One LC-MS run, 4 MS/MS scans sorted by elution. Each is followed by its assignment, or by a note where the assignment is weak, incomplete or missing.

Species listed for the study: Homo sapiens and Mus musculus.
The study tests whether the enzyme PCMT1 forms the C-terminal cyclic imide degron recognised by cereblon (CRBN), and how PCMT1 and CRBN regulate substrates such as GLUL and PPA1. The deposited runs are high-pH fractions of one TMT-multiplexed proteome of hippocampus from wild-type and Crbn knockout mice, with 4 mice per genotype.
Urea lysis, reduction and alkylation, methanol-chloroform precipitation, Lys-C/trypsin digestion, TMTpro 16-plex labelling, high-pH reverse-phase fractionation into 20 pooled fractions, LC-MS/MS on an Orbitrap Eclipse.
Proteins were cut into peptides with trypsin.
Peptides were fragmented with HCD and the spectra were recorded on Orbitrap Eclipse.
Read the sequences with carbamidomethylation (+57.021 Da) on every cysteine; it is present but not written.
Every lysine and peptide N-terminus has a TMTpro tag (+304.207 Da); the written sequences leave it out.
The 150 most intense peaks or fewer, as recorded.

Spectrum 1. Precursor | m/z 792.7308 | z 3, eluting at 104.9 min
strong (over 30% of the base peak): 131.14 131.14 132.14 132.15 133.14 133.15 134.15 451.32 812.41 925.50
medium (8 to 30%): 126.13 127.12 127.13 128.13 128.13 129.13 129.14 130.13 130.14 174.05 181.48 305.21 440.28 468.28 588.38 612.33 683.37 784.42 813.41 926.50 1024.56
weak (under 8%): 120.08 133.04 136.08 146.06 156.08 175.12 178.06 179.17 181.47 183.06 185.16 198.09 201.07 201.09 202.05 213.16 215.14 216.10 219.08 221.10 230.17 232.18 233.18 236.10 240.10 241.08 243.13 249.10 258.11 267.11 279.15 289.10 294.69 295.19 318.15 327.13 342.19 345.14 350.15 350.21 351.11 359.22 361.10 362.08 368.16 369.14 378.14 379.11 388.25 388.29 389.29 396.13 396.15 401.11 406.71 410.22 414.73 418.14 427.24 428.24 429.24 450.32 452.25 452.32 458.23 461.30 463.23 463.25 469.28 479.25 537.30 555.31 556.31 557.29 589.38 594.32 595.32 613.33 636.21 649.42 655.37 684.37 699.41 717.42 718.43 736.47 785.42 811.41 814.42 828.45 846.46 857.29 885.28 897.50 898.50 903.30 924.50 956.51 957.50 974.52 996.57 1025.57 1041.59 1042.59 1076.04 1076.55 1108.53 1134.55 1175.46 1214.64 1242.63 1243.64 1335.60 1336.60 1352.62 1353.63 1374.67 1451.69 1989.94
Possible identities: {"YSGAELVW(diox)CQEEHK": "high, 90%"}
Bonds covered: 13 of 13 | From protein: 2-oxoglutarate dehydrogenase-like, mitochondrial (Ogdhl, E9Q7L0) | Location: 953-966
Annotated peaks: tag reporter at 126.13 | tag reporter at 127.12 | tag reporter at 127.13 | tag reporter at 128.13 | tag reporter at 128.13 | tag reporter at 129.13 | tag reporter at 129.14 | tag reporter at 130.13 | tag reporter at 130.14 | tag reporter at 131.14 | tag reporter at 131.14 | tag reporter at 132.14 | tag reporter at 132.15 | immonium C(cam) at 133.04 | tag reporter at 133.14 | tag reporter at 133.15 | tag reporter at 134.15 | immonium Y at 136.08 | int. LV-CO at 185.16 | int. SGA-H2O at 198.09 | int. AE at 201.09 | int. LV at 213.16 | int. EL-CO at 215.14 | int. SGA at 216.10 | int. QE-H2O at 240.10 | int. EL at 243.13 | int. EH-H2O at 249.10 | int. QE at 258.11 | int. EH at 267.11 | int. CQ at 289.10 | y2++ at 294.69 | y2++ isotope at 295.19 | tag ion at 305.21 | int. VW(diox) at 318.15 | int. SGAE at 345.14 | y3-H2O++ at 350.21 | int. W(diox)C-CO at 351.11 | y3++ at 359.22 | int. EEH-H2O at 378.14 | int. W(diox)C at 379.11 | int. EEH at 396.15 | y4-H2O++ at 414.73 | int. CQE at 418.14 | a1 at 440.28 | y1 at 451.32 | y1 isotope at 452.32 | b1 at 468.28 | b1 isotope at 469.28 | y5-NH3++ at 479.25 | b2-H2O at 537.30 | b2 at 555.31 | b2 isotope at 556.31 | y2 at 588.38 | y2 isotope at 589.38 | b3-H2O at 594.32 | b3 at 612.33 | b3 isotope at 613.33 | int. W(diox)CQE at 636.21 | a4 at 655.37 | b4 at 683.37 | b4 isotope at 684.37 | y3-H2O at 699.41 | y3 at 717.42 | y3 isotope at 718.43 | a5 at 784.42 | a5 isotope at 785.42 | b5 at 812.41 | b5 isotope at 813.41 | b5 2nd isotope at 814.42 | y4-H2O at 828.45 | y4 at 846.46 | a6 at 897.50 | a6 isotope at 898.50 | b6 at 925.50 | b6 isotope at 926.50 | y5-H2O at 956.51 | y5-NH3 at 957.50 | y5 at 974.52 | a7 at 996.57 | b7 at 1024.56 | b7 isotope at 1025.57 | y6 at 1134.55 | a8 at 1214.64 | b8 at 1242.63 | b8 isotope at 1243.64 | y7-NH3 at 1335.60 | y7-NH3 isotope at 1336.60 | y7 at 1352.62 | y7 isotope at 1353.63 | y8 at 1451.69

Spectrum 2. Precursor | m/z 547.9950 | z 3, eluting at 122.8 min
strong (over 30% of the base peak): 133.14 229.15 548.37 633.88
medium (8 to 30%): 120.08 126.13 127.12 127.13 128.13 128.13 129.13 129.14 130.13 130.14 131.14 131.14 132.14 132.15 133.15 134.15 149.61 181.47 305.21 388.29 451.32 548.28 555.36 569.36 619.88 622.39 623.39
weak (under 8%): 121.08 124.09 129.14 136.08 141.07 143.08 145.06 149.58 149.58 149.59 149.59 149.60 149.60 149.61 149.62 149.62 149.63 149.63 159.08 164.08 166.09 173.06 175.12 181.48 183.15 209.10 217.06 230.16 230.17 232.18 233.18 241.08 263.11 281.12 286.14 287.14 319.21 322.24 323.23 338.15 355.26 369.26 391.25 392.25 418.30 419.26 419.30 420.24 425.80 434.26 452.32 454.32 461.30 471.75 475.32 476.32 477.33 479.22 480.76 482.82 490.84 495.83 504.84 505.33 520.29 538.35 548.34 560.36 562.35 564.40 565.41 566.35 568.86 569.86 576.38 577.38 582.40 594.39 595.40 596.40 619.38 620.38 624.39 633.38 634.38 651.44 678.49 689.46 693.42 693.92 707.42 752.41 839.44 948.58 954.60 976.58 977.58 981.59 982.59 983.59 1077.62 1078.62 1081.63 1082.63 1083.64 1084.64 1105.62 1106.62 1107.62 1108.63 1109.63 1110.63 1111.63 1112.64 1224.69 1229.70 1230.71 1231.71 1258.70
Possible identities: {"KLGTEEFPL": "very high, 99%"}
Bonds covered: 7 of 8
Annotated peaks: immonium F at 120.08 | immonium F isotope at 121.08 | tag reporter at 126.13 | tag reporter at 127.12 | tag reporter at 127.13 | tag reporter at 128.13 | tag reporter at 128.13 | tag reporter at 129.13 | tag reporter at 129.14 | tag reporter at 129.14 | tag reporter at 130.13 | tag reporter at 130.14 | tag reporter at 131.14 | tag reporter at 131.14 | tag reporter at 132.14 | tag reporter at 132.15 | tag reporter at 133.14 | tag reporter at 133.15 | tag reporter at 134.15 | y2 at 229.15 | y2 isotope at 230.16 | tag ion at 305.21 | b1++ at 369.26 | b2++ at 425.80 | b3++ at 454.32 | b4-H2O++ at 495.83 | b4++ at 504.84 | b5-H2O++ at 560.36 | b5++ at 569.36 | b5++ isotope at 569.86 | b6++ at 633.88 | b6++ isotope at 634.38 | b7++ at 707.42

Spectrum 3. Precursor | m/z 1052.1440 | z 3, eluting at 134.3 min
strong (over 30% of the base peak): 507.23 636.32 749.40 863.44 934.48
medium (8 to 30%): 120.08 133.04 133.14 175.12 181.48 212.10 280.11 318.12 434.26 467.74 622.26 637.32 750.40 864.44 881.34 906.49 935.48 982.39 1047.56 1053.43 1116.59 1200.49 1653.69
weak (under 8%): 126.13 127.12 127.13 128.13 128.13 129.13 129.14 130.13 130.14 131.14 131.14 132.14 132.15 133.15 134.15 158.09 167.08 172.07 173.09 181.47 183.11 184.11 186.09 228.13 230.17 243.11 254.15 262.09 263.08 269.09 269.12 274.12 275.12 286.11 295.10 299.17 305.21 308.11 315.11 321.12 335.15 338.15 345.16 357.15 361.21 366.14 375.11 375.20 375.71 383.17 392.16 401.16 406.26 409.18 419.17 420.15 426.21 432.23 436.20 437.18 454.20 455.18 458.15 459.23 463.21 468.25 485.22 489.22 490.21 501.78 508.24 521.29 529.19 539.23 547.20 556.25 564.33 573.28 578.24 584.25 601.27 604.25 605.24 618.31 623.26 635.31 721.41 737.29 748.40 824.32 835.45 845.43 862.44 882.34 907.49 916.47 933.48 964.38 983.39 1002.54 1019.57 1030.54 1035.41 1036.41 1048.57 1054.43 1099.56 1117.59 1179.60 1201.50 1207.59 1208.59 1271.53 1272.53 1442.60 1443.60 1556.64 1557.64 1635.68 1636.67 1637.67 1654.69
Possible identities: {"ESDINAICFFPNGNAFATGSDDATCR": "very high, 99%"}
Bonds covered: 22 of 25
Annotated peaks: immonium F at 120.08 | tag reporter at 126.13 | tag reporter at 127.12 | tag reporter at 127.13 | tag reporter at 128.13 | tag reporter at 128.13 | tag reporter at 129.13 | tag reporter at 129.14 | tag reporter at 130.13 | tag reporter at 130.14 | tag reporter at 131.14 | tag reporter at 131.14 | tag reporter at 132.14 | tag reporter at 132.15 | immonium C(cam) at 133.04 | tag reporter at 133.14 | tag reporter at 133.15 | tag reporter at 134.15 | y1-NH3 at 158.09 | int. NG at 172.07 | int. AT at 173.09 | y1 at 175.12 | int. PN-CO at 184.11 | int. NA at 186.09 | int. PN at 212.10 | int. IN at 228.13 | int. GNA at 243.11 | int. TC at 262.09 | int. PNG at 269.12 | int. IC at 274.12 | int. CF-CO at 280.11 | int. NGN at 286.11 | int. INA at 299.17 | tag ion at 305.21 | int. CF at 308.11 | y2-NH3 at 318.12 | y2 at 335.15 | int. AIC at 345.16 | int. NGNA at 357.15 | int. GSDD at 375.11 | int. PNGN at 383.17 | a1 at 406.26 | y3-NH3 at 419.17 | b1 at 434.26 | y3 at 436.20 | int. PNGNA at 454.20 | int. CFF at 455.18 | y4-H2O at 489.22 | y4-NH3 at 490.21 | y4 at 507.23 | y4 isotope at 508.24 | b2 at 521.29 | int. PNGNAF at 601.27 | y5-H2O at 604.25 | y5-NH3 at 605.24 | b3-H2O at 618.31 | y5 at 622.26 | y5 isotope at 623.26 | b3 at 636.32 | b3 isotope at 637.32 | a4 at 721.41 | y6 at 737.29 | b4 at 749.40 | b4 isotope at 750.40 | y7 at 824.32 | a5 at 835.45 | b5-H2O at 845.43 | b5 at 863.44 | b5 isotope at 864.44 | y8 at 881.34 | y8 isotope at 882.34 | a6 at 906.49 | a6 isotope at 907.49 | b6-H2O at 916.47 | b6 at 934.48 | b6 isotope at 935.48 | y9-H2O at 964.38 | y9 at 982.39 | y9 isotope at 983.39 | a7 at 1019.57 | b7-NH3 at 1030.54 | y10-H2O at 1035.41 | y10-H2O isotope at 1036.41 | b7 at 1047.56 | b7 isotope at 1048.57 | a8 at 1179.60 | y11 at 1200.49 | y11 isotope at 1201.50 | b8 at 1207.59 | b8 isotope at 1208.59 | y12 at 1271.53 | y12 isotope at 1272.53 | y14 at 1442.60 | y14 isotope at 1443.60 | y15 at 1556.64 | y15 isotope at 1557.64 | y16-H2O at 1635.68 | y16-NH3 at 1636.67 | y16-NH3 isotope at 1637.67 | y16 at 1653.69 | y16 isotope at 1654.69

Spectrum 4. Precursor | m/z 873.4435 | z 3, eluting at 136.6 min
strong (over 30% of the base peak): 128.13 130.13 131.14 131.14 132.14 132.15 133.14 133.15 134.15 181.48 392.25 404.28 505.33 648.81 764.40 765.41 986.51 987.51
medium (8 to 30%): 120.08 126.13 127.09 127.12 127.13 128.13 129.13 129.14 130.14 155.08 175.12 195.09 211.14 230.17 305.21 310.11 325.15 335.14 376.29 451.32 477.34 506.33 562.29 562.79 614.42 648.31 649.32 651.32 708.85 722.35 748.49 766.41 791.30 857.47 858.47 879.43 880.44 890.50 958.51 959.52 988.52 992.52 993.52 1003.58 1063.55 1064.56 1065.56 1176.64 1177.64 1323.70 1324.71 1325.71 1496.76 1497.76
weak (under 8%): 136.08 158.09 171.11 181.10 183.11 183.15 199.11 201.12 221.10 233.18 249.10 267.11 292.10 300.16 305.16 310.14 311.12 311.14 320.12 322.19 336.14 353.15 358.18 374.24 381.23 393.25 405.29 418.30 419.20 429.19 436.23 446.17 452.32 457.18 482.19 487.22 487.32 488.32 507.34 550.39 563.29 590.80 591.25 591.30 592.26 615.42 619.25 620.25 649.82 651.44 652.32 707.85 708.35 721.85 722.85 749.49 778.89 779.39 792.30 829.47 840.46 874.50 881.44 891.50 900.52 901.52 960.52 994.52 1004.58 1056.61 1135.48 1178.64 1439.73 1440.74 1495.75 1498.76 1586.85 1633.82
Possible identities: {"SIPDGT(-h2o)EHGDFLALDLGGTNFR": "low, 55%", "SIPD(-h2o)GTEHGDFLALDLGGTNFR": "very low, 25%", "SIPDGTE(-h2o)HGDFLALDLGGTNFR": "very low, 5%"}
From protein: Hexokinase-1 (Hk1, P17710) | Location: 574-595
Annotated peaks (first sequence): immonium F at 120.08 | tag reporter at 126.13 | tag reporter at 127.12 | tag reporter at 127.13 | tag reporter at 128.13 | tag reporter at 128.13 | tag reporter at 129.13 | tag reporter at 129.14 | tag reporter at 130.13 | tag reporter at 130.14 | tag reporter at 131.14 | tag reporter at 131.14 | tag reporter at 132.14 | tag reporter at 132.15 | tag reporter at 133.14 | tag reporter at 133.15 | tag reporter at 134.15 | y1-NH3 at 158.09 | y1 at 175.12 | int. ALD at 300.16 | y2-NH3 at 305.16 | tag ion at 305.21 | int. HGD at 310.11 | int. HGD isotope at 311.12 | int. GDF at 320.12 | y2 at 322.19 | int. PDGT(-h2o) at 353.15 | b1 at 392.25 | b1 isotope at 393.25 | y3-NH3 at 419.20 | y3 at 436.23 | int. HGDF at 457.18 | a2 at 477.34 | int. PDGT(-h2o)E at 482.19 | b2-H2O at 487.32 | b2-H2O isotope at 488.32 | b2 at 505.33 | b2 isotope at 506.33 | b2 2nd isotope at 507.34 | b8++ at 562.29 | b8++ isotope at 562.79 | b8++ 2nd isotope at 563.29 | b9++ at 590.80 | b9++ isotope at 591.30 | int. PDGT(-h2o)EH at 619.25 | b10++ at 648.31 | y6 at 651.32 | y6 isotope at 652.32 | b11++ at 721.85 | y7 at 764.40 | y7 isotope at 765.41 | y7 2nd isotope at 766.41 | a6 at 829.47 | b6 at 857.47 | b6 isotope at 858.47 | y8 at 879.43 | a7 at 958.51 | a7 isotope at 959.52 | a7 2nd isotope at 960.52 | b7 at 986.51 | b7 isotope at 987.51 | b7 2nd isotope at 988.52 | y9 at 992.52 | y9 isotope at 993.52 | y9 2nd isotope at 994.52 | y10 at 1063.55 | y11 at 1176.64 | y12 at 1323.70 | y14 at 1495.75